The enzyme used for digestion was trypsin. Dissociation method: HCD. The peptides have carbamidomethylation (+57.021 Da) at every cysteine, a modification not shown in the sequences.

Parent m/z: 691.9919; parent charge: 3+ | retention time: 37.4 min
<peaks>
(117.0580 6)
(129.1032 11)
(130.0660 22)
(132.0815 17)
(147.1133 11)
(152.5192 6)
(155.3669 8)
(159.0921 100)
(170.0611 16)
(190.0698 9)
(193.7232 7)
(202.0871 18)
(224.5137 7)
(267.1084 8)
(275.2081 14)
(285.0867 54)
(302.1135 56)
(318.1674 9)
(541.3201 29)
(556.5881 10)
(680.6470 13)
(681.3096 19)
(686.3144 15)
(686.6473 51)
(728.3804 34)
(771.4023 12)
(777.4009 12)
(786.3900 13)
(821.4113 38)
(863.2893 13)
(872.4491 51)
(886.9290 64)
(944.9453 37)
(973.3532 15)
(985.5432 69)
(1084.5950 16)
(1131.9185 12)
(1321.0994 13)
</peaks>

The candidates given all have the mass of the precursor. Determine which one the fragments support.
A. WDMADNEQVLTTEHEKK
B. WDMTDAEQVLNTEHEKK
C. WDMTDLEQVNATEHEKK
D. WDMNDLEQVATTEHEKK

A, WDMADNEQVLTTEHEKK.

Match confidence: 0.99
Peak labels:
129.1032 → y1-H2O
147.1133 → y1
159.0921 → immonium W
267.1084 → internal EH
275.2081 → y2
302.1135 → b2
686.3144 → p-NH3+++
728.3804 → y12++
771.4023 → y6
821.4113 → y14++
872.4491 → y7
886.9290 → y15++
973.3532 → b8-NH3
985.5432 → y8
1084.5950 → y9